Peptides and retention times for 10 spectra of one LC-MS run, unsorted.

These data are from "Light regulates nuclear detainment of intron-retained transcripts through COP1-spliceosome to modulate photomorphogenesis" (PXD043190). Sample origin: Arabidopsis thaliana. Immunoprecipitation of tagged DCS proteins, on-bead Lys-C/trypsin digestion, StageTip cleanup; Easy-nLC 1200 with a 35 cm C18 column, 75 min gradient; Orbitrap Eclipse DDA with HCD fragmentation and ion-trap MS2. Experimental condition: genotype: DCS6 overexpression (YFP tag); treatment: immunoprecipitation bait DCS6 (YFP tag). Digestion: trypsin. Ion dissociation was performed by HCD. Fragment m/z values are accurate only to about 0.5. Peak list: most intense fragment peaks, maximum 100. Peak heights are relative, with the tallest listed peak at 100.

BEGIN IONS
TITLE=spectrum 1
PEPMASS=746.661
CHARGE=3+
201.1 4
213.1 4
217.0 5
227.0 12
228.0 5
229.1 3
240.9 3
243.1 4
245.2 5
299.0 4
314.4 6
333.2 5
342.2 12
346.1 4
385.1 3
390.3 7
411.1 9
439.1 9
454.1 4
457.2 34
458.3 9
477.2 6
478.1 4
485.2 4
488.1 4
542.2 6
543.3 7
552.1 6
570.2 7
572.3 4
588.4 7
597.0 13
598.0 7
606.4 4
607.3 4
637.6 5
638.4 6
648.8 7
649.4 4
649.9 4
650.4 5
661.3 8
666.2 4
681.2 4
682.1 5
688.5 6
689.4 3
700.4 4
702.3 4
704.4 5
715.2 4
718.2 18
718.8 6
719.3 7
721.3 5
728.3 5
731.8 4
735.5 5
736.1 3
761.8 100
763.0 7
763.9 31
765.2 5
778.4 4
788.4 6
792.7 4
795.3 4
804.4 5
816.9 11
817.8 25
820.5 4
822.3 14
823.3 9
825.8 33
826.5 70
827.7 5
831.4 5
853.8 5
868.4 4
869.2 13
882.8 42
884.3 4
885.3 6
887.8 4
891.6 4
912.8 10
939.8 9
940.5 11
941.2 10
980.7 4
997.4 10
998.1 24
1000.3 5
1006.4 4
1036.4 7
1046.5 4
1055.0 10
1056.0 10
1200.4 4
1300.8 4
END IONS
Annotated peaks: 333.2 [y2], 390.3 [y3], 477.2 [y4], 606.4 [y5], 735.5 [y6], 822.3 [y7], 1036.4 [y9], 597.0 [y10^2], 661.3 [y11^2], 761.8 [y13^2], 825.8 [y14^2], 882.8 [y15^2], 939.8 [y16^2], 997.4 [y17^2], 1055.0 [y18^2], 245.2 [b2], 227.0 [b2-H2O], 342.2 [b3-H2O], 457.2 [b4-H2O], 718.2 [y12^2 or y6-NH3], 816.9 [b14^2 or y14-H2O^2], 458.3 [b4-H2O iso1], 823.3 [y7 iso1]
Leading candidate: EDDDLESLERDVSEESGWK (confidence 99%)
Eluted at 67.4 min

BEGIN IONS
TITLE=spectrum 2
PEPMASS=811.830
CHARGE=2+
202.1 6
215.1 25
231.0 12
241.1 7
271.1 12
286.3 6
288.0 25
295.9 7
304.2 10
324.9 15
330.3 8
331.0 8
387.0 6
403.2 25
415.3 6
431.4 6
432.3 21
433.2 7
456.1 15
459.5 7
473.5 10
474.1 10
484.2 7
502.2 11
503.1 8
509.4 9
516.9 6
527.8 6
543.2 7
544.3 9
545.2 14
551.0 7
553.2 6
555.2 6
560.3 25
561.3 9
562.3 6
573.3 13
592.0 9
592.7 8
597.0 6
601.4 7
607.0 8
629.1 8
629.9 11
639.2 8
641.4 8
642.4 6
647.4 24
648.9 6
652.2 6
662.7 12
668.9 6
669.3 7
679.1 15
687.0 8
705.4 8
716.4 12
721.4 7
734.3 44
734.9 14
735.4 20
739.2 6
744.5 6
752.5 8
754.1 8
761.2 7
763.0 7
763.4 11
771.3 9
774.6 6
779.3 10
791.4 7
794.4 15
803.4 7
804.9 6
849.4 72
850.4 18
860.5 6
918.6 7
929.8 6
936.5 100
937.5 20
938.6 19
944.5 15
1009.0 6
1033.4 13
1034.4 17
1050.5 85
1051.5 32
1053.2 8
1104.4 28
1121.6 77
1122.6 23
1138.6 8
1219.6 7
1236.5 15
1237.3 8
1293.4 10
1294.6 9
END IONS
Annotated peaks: 304.2 [y2], 432.3 [y3], 560.3 [y4], 647.4 [y5], 734.3 [y6], 849.4 [y7], 936.5 [y8], 1050.5 [y9], 1121.6 [y10], 1236.5 [y11], 1293.4 [y12], 215.1 [b2], 330.3 [b3], 502.2 [b5], 573.3 [b6], 415.3 [y3-NH3], 716.4 [y6-H2O], 1033.4 [y9-NH3], 1219.6 [y11-NH3], 484.2 [b5-H2O], 555.2 [b6-H2O], 669.3 [b7-H2O], 545.2 [a6], 433.2 [y3 iso1], 850.4 [y7 iso1], 937.5 [y8 iso1], 1051.5 [y9 iso1], 1122.6 [y10 iso1], 1294.6 [y12 iso1]
Leading candidate: VDDGDANSDSSQQER (confidence 99%)
Eluted at 18.5 min

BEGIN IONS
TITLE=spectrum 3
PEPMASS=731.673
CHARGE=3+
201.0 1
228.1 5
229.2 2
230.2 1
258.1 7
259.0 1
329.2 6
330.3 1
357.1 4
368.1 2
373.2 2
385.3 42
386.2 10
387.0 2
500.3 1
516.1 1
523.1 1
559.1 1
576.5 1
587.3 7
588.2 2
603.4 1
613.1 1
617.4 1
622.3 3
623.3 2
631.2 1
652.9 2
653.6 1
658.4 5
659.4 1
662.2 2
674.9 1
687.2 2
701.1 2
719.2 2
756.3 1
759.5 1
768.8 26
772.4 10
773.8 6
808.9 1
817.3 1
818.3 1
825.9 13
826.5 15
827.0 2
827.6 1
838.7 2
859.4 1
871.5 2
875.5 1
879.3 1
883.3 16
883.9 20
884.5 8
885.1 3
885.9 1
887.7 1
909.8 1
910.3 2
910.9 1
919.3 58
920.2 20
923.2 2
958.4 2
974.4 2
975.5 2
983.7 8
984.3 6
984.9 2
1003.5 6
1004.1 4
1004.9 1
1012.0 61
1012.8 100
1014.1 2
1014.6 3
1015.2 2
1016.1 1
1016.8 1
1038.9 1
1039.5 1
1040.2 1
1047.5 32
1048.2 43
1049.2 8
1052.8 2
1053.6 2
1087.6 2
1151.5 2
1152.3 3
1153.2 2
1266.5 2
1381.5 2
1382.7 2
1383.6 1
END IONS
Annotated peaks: 385.3 [y3], 587.3 [y5], 772.4 [y7], 1087.6 [y10], 622.3 [y11^2], 825.9 [y14^2], 883.9 [y15^2], 919.3 [y16^2], 983.7 [y17^2], 1012.0 [y18^2], 1047.5 [y19^2], 228.1 [b3], 357.1 [b4], 974.4 [y17-H2O^2], 652.9 [b12-H2O^2], 768.8 [y13^2 or b14^2], 386.2 [y3 iso1], 588.2 [y5 iso1]
Leading candidate: VAGEADDYERESVNASDPLR (confidence 99%)
Eluted at 42.9 min

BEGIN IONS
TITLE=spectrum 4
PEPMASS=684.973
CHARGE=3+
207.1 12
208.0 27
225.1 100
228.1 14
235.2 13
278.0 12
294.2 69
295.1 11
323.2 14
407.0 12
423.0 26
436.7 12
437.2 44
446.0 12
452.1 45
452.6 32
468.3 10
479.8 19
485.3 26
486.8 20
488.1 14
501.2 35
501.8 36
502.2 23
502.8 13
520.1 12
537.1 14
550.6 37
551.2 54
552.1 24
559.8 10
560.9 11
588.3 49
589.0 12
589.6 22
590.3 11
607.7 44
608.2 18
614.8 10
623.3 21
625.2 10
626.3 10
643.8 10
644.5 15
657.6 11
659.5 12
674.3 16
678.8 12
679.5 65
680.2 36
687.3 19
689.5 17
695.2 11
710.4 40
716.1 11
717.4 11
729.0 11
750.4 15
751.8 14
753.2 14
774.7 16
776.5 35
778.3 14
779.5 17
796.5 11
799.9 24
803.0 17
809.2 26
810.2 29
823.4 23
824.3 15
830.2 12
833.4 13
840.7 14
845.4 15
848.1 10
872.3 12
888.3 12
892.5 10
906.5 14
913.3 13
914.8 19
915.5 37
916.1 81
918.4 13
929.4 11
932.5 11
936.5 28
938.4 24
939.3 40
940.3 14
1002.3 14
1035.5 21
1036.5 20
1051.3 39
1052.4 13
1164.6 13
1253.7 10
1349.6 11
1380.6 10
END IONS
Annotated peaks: 278.0 [y2], 551.2 [y5], 680.2 [y6], 809.2 [y7], 938.4 [y8], 1051.3 [y9], 1380.6 [y12], 914.8 [y16^2], 225.1 [b2], 437.2 [b4], 452.1 [b8^2], 1002.3 [b9], 687.3 [b12^2], 751.8 [b13^2], 888.3 [b16^2], 294.2 [a3], 501.8 [b9^2 or b13^3], 552.1 [y5 iso1], 1052.4 [y9 iso1]
Leading candidate: SHPDVHDDVLEEEAMAMK (confidence 99%)
Eluted at 50.0 min

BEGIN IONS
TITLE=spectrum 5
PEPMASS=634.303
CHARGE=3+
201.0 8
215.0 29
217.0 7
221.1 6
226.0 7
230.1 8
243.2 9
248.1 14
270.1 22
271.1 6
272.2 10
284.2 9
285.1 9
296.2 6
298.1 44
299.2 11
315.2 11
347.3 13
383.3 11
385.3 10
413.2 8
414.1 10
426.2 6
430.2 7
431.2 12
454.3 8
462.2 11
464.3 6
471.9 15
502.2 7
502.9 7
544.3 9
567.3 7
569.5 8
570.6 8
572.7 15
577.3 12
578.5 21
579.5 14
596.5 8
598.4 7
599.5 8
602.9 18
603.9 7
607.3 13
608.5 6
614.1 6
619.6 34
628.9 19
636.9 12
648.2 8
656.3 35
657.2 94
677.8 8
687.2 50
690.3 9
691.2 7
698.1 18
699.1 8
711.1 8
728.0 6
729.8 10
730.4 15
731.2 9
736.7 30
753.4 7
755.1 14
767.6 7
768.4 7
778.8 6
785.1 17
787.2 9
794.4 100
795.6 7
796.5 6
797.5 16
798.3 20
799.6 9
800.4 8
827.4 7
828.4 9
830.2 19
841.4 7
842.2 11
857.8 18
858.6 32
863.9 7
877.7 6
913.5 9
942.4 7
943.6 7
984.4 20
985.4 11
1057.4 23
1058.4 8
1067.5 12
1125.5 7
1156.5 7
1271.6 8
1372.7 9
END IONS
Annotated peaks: 248.1 [y2], 347.3 [y3], 462.2 [y4], 577.3 [y5], 690.3 [y6], 1057.4 [y9], 1156.5 [y10], 1271.6 [y11], 1372.7 [y12], 687.2 [y12^2], 736.7 [y13^2], 857.8 [y15^2], 315.2 [b2], 430.2 [b3], 230.1 [y2-H2O], 785.1 [y14-H2O^2], 298.1 [b2-NH3], 413.2 [b3-NH3], 1058.4 [y9 iso1]
Leading candidate: WKDVTDVDDHLDDVTK (confidence 99%)
Eluted at 45.7 min

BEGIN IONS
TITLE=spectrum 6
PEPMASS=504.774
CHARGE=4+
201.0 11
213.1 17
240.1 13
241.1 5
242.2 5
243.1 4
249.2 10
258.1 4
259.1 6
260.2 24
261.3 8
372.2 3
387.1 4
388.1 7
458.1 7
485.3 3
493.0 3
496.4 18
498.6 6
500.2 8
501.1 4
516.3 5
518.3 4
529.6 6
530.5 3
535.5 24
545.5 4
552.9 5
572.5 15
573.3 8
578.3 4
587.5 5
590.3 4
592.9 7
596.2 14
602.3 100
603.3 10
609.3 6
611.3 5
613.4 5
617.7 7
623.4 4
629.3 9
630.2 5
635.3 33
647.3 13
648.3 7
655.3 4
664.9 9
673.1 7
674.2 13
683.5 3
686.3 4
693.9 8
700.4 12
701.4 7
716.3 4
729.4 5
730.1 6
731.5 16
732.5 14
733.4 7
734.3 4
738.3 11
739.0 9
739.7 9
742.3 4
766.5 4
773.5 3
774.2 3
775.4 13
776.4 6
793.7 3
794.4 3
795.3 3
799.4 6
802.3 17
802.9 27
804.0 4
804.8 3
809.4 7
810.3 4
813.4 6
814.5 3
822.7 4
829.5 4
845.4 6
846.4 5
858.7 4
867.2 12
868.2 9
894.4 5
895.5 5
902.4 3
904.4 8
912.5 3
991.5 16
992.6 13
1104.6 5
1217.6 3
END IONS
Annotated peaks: 260.2 [y2], 518.3 [y4], 647.3 [y5], 775.4 [y6], 904.4 [y7], 991.5 [y8], 496.4 [y8^2], 1104.6 [y9], 552.9 [y9^2], 1217.6 [y10], 609.3 [y10^2], 674.2 [y11^2], 738.3 [y12^2], 802.9 [y13^2], 535.5 [y13^3], 867.2 [y14^2], 902.4 [y15^2], 602.3 [y15^3], 635.3 [y16^3], 213.1 [b2], 799.4 [b7], 912.5 [b8], 372.2 [y3-NH3], 664.9 [y11-H2O^2], 648.3 [y5 iso1], 776.4 [y6 iso1]
Leading candidate: LVAEKEELLSEKEEEIK (confidence 99%)
Eluted at 40.7 min

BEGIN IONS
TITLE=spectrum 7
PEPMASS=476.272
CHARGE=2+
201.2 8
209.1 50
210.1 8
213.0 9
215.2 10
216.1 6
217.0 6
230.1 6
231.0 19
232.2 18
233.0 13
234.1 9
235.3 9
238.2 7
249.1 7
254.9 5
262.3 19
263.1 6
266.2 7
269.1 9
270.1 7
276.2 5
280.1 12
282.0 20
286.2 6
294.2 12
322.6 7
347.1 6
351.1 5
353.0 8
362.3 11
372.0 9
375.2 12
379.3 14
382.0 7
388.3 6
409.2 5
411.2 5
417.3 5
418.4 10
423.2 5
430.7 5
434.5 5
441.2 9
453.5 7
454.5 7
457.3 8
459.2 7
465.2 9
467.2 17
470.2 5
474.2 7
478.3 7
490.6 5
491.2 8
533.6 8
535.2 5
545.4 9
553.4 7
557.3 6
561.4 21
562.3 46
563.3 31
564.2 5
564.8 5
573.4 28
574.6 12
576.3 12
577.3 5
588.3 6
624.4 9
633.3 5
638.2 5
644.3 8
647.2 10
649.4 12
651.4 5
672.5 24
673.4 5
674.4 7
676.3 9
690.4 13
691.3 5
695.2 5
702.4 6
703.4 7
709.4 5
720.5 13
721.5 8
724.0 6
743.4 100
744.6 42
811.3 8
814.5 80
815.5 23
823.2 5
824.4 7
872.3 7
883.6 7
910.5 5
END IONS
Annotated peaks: 232.2 [y2], 573.4 [y5], 672.5 [y6], 743.4 [y7], 814.5 [y8], 209.1 [b2], 280.1 [b3], 379.3 [b4], 478.3 [b5], 720.5 [b7], 215.2 [y2-NH3], 457.3 [y4-NH3], 262.3 [b3-H2O], 702.4 [b7-H2O], 467.2 [prec-H2O^2], 673.4 [y6 iso1], 721.5 [b7 iso1], 815.5 [y8 iso1]
Leading candidate: HAAVVLEGR (confidence 99%)
Eluted at 26.3 min

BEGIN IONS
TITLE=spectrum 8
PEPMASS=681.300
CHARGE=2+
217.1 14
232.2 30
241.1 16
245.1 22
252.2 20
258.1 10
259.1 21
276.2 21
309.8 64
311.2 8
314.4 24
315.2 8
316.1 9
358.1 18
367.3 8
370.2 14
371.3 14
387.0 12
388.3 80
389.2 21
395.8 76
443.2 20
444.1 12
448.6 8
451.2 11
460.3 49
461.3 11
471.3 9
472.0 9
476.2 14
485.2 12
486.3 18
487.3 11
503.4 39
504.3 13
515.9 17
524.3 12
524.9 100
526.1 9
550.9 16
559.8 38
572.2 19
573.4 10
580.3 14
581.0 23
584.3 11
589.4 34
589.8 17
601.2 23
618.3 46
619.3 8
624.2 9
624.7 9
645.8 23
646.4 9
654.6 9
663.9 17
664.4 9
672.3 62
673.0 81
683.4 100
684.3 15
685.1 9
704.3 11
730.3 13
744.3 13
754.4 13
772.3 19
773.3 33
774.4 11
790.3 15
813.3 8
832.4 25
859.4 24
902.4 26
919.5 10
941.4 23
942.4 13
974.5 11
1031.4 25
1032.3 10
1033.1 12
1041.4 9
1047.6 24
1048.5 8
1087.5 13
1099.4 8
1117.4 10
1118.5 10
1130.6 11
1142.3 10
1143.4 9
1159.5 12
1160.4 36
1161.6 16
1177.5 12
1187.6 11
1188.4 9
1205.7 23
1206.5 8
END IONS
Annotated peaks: 232.2 [y2], 388.3 [y3], 503.4 [y4], 618.3 [y5], 367.3 [y6^2], 790.3 [y7], 395.8 [y7^2], 919.5 [y8], 460.3 [y8^2], 524.9 [y9^2], 1177.5 [y10], 589.4 [y10^2], 645.8 [y11^2], 314.4 [b3], 443.2 [b4], 572.2 [b5], 744.3 [b7], 859.4 [b8], 974.5 [b9], 1130.6 [b10], 1187.6 [b11], 371.3 [y3-NH3], 486.3 [y4-NH3], 773.3 [y7-NH3], 902.4 [y8-NH3], 672.3 [prec-H2O^2], 389.2 [y3 iso1], 504.3 [y4 iso1], 619.3 [y5 iso1], 774.4 [y7-NH3 iso1], 1188.4 [b11 iso1]
Leading candidate: AIEEEGDDDRGR (confidence 99%)
Eluted at 19.6 min

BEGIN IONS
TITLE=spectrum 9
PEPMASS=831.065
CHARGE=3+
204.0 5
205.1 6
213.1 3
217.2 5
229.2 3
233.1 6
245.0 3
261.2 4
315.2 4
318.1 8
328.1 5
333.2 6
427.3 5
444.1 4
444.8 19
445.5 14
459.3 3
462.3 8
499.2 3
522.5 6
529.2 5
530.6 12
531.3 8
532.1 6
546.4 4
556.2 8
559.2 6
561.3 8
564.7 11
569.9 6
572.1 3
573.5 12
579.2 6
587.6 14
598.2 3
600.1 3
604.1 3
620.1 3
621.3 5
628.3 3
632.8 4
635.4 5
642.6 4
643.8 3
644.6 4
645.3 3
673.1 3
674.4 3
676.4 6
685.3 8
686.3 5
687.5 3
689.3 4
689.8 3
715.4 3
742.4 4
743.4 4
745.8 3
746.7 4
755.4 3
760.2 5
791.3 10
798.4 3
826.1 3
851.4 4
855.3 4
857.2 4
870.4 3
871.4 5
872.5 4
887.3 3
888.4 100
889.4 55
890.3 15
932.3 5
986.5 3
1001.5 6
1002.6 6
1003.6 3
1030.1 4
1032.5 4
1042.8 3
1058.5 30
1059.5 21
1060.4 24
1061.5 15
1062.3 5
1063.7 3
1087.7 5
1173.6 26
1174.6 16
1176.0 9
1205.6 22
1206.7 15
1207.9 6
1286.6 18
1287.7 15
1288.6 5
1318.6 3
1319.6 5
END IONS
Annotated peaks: 333.2 [y3], 462.3 [y4], 561.3 [y5], 791.3 [y7], 888.4 [y8], 444.8 [y8^2], 1001.5 [y9], 1058.5 [y10], 1205.6 [y11], 1318.6 [y12], 1030.1 [y18^2], 1087.7 [y19^2], 318.1 [b3], 1060.4 [b9], 530.6 [b9^2], 1173.6 [b10], 587.6 [b10^2], 1286.6 [b11], 745.8 [b13^2], 315.2 [y3-H2O], 870.4 [y8-H2O], 871.4 [y8-NH3], 889.4 [y8 iso1], 1059.5 [y10 iso1], 1061.5 [b9 iso1], 1174.6 [b10 iso1], 1206.7 [y11 iso1], 1287.7 [b11 iso1]
Leading candidate: STEDVERNELLFGLPDDVEEGK (confidence 99%)
Eluted at 66.4 min

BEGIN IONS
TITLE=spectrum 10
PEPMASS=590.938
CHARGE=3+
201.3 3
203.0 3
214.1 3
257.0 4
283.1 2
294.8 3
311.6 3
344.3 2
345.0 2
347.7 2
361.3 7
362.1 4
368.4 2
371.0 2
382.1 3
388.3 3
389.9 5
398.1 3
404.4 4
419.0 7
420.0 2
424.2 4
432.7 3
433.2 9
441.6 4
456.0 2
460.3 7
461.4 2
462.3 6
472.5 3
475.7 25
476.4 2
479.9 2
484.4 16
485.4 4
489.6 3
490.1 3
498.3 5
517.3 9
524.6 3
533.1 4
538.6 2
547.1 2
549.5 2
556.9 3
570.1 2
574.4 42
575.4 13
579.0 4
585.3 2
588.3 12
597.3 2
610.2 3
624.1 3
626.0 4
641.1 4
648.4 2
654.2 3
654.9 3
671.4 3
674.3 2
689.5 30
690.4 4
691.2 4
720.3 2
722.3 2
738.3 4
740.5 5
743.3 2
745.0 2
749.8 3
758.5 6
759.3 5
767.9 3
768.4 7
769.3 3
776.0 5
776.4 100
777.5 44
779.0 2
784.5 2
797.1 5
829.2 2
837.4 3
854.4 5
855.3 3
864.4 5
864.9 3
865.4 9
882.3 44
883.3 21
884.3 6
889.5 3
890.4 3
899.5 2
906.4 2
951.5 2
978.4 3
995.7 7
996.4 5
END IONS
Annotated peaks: 361.3 [y3], 517.3 [y5], 574.4 [y6], 689.5 [y7], 776.4 [y8], 889.5 [y9], 597.3 [b6], 654.2 [b7], 768.4 [b8], 882.3 [b9], 865.4 [b9-NH3], 575.4 [y6 iso1], 690.4 [y7 iso1], 769.3 [b8 iso1], 777.5 [y8 iso1], 883.3 [b9 iso1]
Leading candidate: GSEADHGNNISDGGVSVR (confidence 99%)
Eluted at 29.4 min